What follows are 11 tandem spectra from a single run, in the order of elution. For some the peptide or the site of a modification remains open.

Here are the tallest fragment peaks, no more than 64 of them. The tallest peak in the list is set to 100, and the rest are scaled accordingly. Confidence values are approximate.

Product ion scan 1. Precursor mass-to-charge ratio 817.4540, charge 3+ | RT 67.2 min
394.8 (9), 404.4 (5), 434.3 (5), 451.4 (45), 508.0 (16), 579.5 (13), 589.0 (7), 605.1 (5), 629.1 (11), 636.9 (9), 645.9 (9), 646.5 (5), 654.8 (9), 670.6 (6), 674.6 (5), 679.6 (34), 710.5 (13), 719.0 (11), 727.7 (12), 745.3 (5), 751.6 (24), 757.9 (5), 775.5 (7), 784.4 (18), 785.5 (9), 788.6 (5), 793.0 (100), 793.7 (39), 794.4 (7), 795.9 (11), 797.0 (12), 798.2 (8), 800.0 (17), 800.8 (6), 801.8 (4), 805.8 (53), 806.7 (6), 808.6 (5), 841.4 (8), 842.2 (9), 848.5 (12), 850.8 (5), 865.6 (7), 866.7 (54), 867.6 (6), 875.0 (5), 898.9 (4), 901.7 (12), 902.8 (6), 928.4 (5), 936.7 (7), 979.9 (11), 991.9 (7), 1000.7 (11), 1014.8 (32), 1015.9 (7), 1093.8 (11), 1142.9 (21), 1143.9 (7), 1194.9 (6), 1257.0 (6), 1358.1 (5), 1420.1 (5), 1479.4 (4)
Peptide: [TMTpro]-VAAQNLIQNTNIDN[Deamidated]GQK[TMTpro]
Estimated confidence: 0.90
Mods: a TMTpro tag on the N-terminus, deamidation on N14 and a TMTpro tag on K17
Cleavages seen: 12 of 16
From protein: Mediator of RNA polymerase II transcription subunit 29 (MED29, Q9NX70)
Residues: 77-93
What each peak is: y1 at 451.4 | y2 at 579.5 | y4 at 751.6 | y5 at 866.7 | y7 at 1093.8 | y8 at 1194.9 | y9 2+ at 654.8 | y10 2+ at 719.0 | b1 at 404.4 | b4 at 674.6 | b5 at 788.6 | b6 at 901.7 | b7 at 1014.8 | b7 2+ at 508.0 | b8 at 1142.9 | b9 at 1257.0 | b9 2+ at 629.1 | b10 at 1358.1 | b10 2+ at 679.6 | b12 2+ at 793.0 | b13 2+ at 850.8 | b15 2+ at 936.7 | b16 2+ at 1000.7 | y8-H2O 2+ at 589.0 | b10-H2O 2+ at 670.6 | b11-H2O 2+ at 727.7 | b12-H2O 2+ at 784.4 | y6 or y15-H2O 2+ at 979.9 | y5 isotope at 867.6 | b6 isotope at 902.8 | b7 isotope at 1015.9 | b8 isotope at 1143.9

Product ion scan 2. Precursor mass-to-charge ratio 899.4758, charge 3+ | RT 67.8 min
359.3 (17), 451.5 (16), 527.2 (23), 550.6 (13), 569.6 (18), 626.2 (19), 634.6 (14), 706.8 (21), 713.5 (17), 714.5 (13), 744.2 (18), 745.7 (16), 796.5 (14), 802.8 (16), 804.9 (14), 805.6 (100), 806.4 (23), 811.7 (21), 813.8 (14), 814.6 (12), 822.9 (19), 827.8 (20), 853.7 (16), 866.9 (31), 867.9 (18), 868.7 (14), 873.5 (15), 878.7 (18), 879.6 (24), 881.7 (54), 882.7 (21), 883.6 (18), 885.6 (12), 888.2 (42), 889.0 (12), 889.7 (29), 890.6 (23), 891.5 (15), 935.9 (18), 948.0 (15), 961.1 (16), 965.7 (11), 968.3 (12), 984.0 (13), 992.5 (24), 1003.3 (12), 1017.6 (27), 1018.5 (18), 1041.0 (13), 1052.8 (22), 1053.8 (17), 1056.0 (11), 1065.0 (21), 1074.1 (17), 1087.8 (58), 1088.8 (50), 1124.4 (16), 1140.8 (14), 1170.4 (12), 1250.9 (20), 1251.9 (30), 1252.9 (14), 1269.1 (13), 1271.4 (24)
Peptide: no peptide assigned

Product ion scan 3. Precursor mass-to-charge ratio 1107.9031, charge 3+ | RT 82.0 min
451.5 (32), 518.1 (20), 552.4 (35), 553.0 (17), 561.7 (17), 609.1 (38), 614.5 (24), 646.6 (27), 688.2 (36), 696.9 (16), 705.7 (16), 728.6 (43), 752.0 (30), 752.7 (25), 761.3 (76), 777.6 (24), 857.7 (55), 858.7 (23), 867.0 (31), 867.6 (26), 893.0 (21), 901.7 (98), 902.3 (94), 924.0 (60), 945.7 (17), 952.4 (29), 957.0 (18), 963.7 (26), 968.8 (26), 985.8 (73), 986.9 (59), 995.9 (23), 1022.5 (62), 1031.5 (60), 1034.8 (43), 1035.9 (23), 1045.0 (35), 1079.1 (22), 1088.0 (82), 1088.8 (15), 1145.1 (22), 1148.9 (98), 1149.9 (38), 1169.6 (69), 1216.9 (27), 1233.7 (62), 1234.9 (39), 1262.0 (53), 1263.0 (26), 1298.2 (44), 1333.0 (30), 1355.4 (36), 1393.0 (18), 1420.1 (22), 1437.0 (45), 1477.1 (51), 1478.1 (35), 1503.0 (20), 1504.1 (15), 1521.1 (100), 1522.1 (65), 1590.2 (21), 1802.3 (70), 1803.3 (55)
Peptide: [TMTpro]-YHGDSVASLGTQPDLGSALYQENYK[TMTpro]
Estimated confidence: 0.99
Mods: a TMTpro tag on the N-terminus and a TMTpro tag on K25
Cleavages seen: 19 of 24
From protein: Methylcrotonoyl-CoA carboxylase beta chain, mitochondrial (MCCC2, Q9HCC0)
Residues: 23-47
What each peak is: y1 at 451.5 | y2 at 614.5 | y3 at 728.6 | y4 at 857.7 | y5 at 985.8 | y6 at 1148.9 | y7 at 1262.0 | y8 at 1333.0 | y9 at 1420.1 | y10 at 1477.1 | y11 at 1590.2 | y13 at 1802.3 | y13 2+ at 901.7 | y16 2+ at 1045.0 | y18 2+ at 1145.1 | b4 at 777.6 | b6 at 963.7 | b7 at 1034.8 | b7 2+ at 518.1 | b8 2+ at 561.7 | b10 2+ at 646.6 | b11 at 1393.0 | b12 at 1521.1 | b12 2+ at 761.3 | b14 2+ at 867.0 | b16 2+ at 952.4 | b17 2+ at 995.9 | b18 2+ at 1031.5 | b19 2+ at 1088.0 | y5-NH3 at 968.8 | b6-H2O at 945.7 | b9-H2O at 1216.9 | b12-H2O at 1503.0 | y4 isotope at 858.7 | b7 isotope at 1035.9 | y6 isotope at 1149.9 | y7 isotope at 1263.0 | y10 isotope at 1478.1 | b12-H2O isotope at 1504.1 | b12 isotope at 1522.1 | y13 isotope at 1803.3

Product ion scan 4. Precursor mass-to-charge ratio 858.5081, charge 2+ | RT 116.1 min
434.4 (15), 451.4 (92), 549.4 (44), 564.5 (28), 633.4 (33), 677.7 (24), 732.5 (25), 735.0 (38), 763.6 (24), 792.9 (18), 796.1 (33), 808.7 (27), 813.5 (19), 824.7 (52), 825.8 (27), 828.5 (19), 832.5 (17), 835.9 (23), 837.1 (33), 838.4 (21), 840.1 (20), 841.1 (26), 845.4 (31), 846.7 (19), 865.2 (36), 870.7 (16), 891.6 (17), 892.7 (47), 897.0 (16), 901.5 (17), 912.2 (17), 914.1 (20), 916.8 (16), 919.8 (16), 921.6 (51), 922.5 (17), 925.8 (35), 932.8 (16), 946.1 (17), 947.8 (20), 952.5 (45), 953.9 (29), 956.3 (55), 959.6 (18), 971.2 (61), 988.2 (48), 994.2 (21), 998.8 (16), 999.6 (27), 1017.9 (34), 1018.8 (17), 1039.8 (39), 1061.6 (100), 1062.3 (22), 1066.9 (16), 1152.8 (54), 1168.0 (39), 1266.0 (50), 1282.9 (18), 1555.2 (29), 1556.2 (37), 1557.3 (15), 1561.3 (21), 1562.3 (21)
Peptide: [TMTpro]-EDTLQ[Deamidated]FLIK[TMTpro]
Estimated confidence: 0.98
Mods: a TMTpro tag on the N-terminus, deamidation on Q5 and a TMTpro tag on K9
Cleavages seen: 8 of 8
From protein: Condensin complex subunit 1 (NCAPD2, Q15021)
Residues: 79-87
What each peak is: y1 at 451.4 | y2 at 564.5 | y3 at 677.7 | y4 at 824.7 | y5 at 953.9 | y6 at 1066.9 | y7 at 1168.0 | y8 at 1282.9 | b1 at 434.4 | b2 at 549.4 | b4 at 763.6 | b5 at 892.7 | b6 at 1039.8 | b7 at 1152.8 | b8 at 1266.0 | y4 isotope at 825.8

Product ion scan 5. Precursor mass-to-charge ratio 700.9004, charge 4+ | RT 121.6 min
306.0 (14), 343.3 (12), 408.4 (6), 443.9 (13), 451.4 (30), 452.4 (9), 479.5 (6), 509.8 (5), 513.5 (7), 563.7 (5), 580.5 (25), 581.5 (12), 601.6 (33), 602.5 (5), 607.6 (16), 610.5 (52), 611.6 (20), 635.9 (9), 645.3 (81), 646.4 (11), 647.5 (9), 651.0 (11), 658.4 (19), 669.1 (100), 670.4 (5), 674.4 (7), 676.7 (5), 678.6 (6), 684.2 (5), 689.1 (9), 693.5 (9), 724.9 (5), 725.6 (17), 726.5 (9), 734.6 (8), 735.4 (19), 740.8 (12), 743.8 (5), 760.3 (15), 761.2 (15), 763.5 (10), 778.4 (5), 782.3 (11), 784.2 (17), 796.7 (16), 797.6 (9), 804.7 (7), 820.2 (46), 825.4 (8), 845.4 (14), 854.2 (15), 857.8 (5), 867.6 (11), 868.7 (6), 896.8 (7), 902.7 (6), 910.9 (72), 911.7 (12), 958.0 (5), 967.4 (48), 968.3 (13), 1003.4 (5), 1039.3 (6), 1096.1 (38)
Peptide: [TMTpro]-ALVNLAADPGLHETLLAADPGLPAR with an M+1 precursor
Estimated confidence: 0.90
Mods: a TMTpro tag on the N-terminus
Cleavages seen: 8 of 24
From protein: Protein HGH1 homolog (HGH1, Q9BTY7)
Residues: 84-108
What each peak is: y3 at 343.3 | y5 at 513.5 | y6 at 610.5 | y6 2+ at 306.0 | y7 at 725.6 | y8 at 796.7 | y9 at 867.6 | b14 2+ at 854.2 | b15 2+ at 910.9 | b16 2+ at 967.4 | y6 isotope at 611.6 | y7 isotope at 726.5

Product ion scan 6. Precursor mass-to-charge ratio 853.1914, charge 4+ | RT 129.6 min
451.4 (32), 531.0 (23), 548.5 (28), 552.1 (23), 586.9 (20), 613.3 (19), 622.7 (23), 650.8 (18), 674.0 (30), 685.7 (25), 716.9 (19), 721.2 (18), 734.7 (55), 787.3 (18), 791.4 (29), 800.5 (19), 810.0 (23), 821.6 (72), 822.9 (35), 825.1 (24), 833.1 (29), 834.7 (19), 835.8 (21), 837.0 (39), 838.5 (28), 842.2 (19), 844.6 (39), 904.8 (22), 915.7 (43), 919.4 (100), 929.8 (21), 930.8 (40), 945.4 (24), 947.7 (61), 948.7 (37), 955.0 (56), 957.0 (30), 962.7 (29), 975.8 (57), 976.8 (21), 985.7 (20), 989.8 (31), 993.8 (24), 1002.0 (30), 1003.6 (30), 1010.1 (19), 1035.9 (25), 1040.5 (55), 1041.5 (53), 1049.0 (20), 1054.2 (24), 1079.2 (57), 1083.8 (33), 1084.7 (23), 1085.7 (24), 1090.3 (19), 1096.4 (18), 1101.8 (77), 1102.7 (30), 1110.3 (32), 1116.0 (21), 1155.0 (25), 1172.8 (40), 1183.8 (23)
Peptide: [TMTpro]-VEELGDLAQAHIQQLSEAAGEDDHFLIR with an M+1 precursor
Estimated confidence: 0.95
Mods: a TMTpro tag on the N-terminus
Cleavages seen: 14 of 27
From protein: RAB7A-interacting MON1-CCZ1 complex subunit 1 (RIMOC1, A6NDU8)
Residues: 12-39
What each peak is: y4 at 548.5 | y5 at 685.7 | y6 at 800.5 | y7 at 915.7 | y9 at 1101.8 | y10 at 1172.8 | y11 2+ at 622.7 | y14 2+ at 787.3 | y18 2+ at 1040.5 | y22 3+ at 821.6 | b6 at 947.7 | b11 2+ at 734.7 | b12 2+ at 791.4 | b14 2+ at 919.4 | b15 2+ at 975.8 | b17 2+ at 1083.8 | b19 2+ at 1155.0 | b24 3+ at 955.0 | b27 3+ at 1079.2 | b6-H2O at 929.8 | b6 isotope at 948.7 | y9 isotope at 1102.7

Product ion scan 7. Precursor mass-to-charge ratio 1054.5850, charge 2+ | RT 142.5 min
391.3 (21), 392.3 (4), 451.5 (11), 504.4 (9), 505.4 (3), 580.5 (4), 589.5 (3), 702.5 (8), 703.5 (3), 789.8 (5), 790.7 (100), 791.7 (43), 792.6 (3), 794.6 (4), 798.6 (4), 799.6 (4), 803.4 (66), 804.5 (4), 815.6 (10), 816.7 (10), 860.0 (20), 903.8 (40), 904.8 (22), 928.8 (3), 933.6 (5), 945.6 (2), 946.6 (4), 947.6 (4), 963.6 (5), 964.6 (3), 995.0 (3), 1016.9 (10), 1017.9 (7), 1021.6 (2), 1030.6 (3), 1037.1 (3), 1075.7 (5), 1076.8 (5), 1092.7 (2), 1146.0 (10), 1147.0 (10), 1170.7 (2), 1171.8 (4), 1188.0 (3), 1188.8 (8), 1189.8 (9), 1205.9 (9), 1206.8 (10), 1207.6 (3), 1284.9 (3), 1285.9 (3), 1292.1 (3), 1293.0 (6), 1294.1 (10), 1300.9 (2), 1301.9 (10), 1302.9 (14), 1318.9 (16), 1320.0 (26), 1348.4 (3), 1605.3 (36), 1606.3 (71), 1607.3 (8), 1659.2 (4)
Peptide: NEFIPTNFEILPLEK[TMTpro]
Estimated confidence: 0.99
Mods: a TMTpro tag on K15
Cleavages seen: 10 of 14
From protein: Insulin-degrading enzyme (IDE, P14735)
Residues: 528-542
What each peak is: y1 at 451.5 | y2 at 580.5 | y4 at 790.7 | y5 at 903.8 | y6 at 1016.9 | y7 at 1146.0 | y8 at 1293.0 | y11 at 1605.3 | y11 2+ at 803.4 | b3 at 391.3 | b4 at 504.4 | b6 at 702.5 | b8 at 963.6 | b9 at 1092.7 | b10 at 1205.9 | b11 at 1318.9 | b7-H2O at 798.6 | b8-H2O at 945.6 | b8-NH3 at 946.6 | b9-NH3 at 1075.7 | b10-NH3 at 1188.8 | b11-H2O at 1300.9 | b11-NH3 at 1301.9 | b3 isotope at 392.3 | b4 isotope at 505.4 | b6 isotope at 703.5 | y4 isotope at 791.7 | y5 isotope at 904.8 | b8 isotope at 964.6 | y6 isotope at 1017.9

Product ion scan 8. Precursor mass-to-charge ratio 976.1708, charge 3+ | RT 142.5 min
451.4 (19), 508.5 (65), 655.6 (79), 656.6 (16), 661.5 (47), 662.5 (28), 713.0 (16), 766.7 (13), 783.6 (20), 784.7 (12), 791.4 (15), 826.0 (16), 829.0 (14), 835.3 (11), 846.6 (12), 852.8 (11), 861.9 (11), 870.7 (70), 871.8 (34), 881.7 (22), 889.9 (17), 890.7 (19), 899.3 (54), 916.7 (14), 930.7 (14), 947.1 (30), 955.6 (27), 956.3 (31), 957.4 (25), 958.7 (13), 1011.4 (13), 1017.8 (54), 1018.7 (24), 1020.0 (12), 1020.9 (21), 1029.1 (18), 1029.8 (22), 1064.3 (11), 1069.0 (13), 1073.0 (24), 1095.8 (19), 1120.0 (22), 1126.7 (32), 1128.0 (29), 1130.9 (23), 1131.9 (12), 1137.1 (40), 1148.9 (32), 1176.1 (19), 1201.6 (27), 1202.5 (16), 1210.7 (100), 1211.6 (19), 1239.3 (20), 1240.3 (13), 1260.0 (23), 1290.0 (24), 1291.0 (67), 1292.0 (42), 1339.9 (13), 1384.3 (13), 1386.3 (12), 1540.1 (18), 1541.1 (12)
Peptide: NFGEEVDDESLK[TMTpro]ELFSQFGK[TMTpro]
Estimated confidence: 0.99
Mods: a TMTpro tag on K12 and a TMTpro tag on K20
Cleavages seen: 11 of 19
From protein: Polyadenylate-binding protein 4 (PABPC4, Q13310)
Residues: 197-216
What each peak is: y1 at 451.4 | y2 at 508.5 | y3 at 655.6 | y4 at 783.6 | y5 at 870.7 | y6 at 1017.8 | y7 at 1130.9 | y8 at 1260.0 | y12 2+ at 1011.4 | y13 2+ at 1069.0 | y13 3+ at 713.0 | y15 2+ at 1176.1 | b7 at 791.4 | b13 2+ at 899.3 | b14 2+ at 955.6 | b15 2+ at 1029.1 | b16 2+ at 1073.0 | y3 isotope at 656.6 | y4 isotope at 784.7 | y5 isotope at 871.8 | y6 isotope at 1018.7 | y7 isotope at 1131.9

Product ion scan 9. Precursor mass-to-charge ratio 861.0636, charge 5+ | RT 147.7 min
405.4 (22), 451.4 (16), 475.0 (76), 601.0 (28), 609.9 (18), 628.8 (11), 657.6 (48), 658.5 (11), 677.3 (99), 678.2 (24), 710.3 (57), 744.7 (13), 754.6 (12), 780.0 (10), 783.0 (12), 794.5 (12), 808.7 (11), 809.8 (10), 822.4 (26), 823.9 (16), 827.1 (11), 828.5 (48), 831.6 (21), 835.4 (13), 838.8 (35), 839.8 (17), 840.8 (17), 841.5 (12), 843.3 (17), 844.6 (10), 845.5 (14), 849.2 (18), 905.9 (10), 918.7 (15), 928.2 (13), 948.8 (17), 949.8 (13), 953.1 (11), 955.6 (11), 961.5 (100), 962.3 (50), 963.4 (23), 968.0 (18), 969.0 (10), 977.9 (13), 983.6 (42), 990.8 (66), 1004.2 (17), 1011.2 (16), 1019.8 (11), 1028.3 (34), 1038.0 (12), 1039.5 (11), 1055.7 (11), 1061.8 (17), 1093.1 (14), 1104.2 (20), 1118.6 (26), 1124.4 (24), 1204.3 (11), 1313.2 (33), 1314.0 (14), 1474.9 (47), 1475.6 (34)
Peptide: unassigned

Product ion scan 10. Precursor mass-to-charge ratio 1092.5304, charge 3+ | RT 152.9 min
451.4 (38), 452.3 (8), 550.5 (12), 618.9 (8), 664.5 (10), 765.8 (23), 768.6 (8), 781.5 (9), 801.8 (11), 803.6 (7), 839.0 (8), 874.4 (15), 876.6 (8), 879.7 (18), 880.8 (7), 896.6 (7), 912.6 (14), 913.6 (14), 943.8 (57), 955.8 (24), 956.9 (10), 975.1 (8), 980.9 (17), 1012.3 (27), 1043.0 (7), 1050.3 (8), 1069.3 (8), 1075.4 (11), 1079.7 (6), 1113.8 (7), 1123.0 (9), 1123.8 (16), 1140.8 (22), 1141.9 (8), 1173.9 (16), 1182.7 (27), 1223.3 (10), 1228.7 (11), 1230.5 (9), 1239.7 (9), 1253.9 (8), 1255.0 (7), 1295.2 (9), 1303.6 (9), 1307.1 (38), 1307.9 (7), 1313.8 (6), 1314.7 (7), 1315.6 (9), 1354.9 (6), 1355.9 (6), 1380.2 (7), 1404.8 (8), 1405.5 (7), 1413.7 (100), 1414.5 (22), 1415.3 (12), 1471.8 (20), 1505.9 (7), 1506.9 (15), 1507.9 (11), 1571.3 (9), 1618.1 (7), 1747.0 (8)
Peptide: TSSFTFQNPYSDEIEYIIC[Carbamidomethyl]TNTNVK[TMTpro]
Estimated confidence: 0.99
Mods: carbamidomethylation on C19 and a TMTpro tag on K25
Cleavages seen: 13 of 24
What each peak is: y1 at 451.4 | y2 at 550.5 | y3 at 664.5 | y4 at 765.8 | y5 at 879.7 | y6 at 980.9 | y7 at 1140.8 | y8 at 1253.9 | y19 2+ at 1303.6 | b8 at 913.6 | b14 at 1618.1 | b15 at 1747.0 | b16 2+ at 955.8 | b17 2+ at 1012.3 | b22 2+ at 1307.1 | y7-NH3 at 1123.8 | y18-H2O 2+ at 1230.5 | b7-H2O at 781.5 | b8-NH3 at 896.6 | b23-H2O 2+ at 1354.9 | y1 isotope at 452.3 | y5 isotope at 880.8 | y7 isotope at 1141.9 | y8 isotope at 1255.0

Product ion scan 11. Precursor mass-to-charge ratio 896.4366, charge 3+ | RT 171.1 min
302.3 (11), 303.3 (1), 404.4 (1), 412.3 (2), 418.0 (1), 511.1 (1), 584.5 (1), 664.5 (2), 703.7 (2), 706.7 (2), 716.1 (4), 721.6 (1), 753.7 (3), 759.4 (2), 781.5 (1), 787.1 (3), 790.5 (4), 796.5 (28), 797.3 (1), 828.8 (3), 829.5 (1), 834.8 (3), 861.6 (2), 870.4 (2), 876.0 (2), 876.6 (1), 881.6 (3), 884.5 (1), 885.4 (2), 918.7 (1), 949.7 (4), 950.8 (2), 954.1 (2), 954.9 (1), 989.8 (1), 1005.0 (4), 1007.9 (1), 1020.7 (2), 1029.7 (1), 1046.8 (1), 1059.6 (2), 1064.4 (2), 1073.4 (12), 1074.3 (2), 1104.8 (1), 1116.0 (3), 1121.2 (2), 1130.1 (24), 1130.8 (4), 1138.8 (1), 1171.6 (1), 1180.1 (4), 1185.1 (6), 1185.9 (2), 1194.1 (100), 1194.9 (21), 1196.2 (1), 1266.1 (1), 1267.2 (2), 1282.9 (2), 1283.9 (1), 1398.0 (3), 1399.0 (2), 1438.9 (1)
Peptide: [TMTpro]-VMEGLDAFDDLMQHTHIQPW
Estimated confidence: 0.99
Mods: a TMTpro tag on the N-terminus
Cleavages seen: 8 of 19
From protein: Prostaglandin E synthase 2 (PTGES2, Q9H7Z7)
Residues: 343-362
What each peak is: y2 at 302.3 | b6 at 949.7 | b7 at 1020.7 | b10 at 1398.0 | b15 2+ at 1005.0 | b16 2+ at 1073.4 | b16 3+ at 716.1 | b17 3+ at 753.7 | b18 3+ at 796.5 | b19 3+ at 828.8 | b16-H2O 2+ at 1064.4 | b6 isotope at 950.8 | b10 isotope at 1399.0

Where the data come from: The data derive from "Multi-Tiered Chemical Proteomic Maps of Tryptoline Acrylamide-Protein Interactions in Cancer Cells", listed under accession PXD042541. The biological source of the sample is Homo sapiens. The study maps protein targets of stereochemically defined, alkyne-tagged tryptoline acrylamide electrophiles (stereoprobes) in human cancer cells. It combines protein-directed and cysteine-directed activity-based protein profiling of compound-treated cells. Each run appears to combine several compound treatments in one multiplexed sample. Sample conditions: strain: Ramos; material: cells. Proteolysis: trypsin. Which fragmentation method? CID. Fragments were measured at unit resolution, so match them within 0.5 m/z.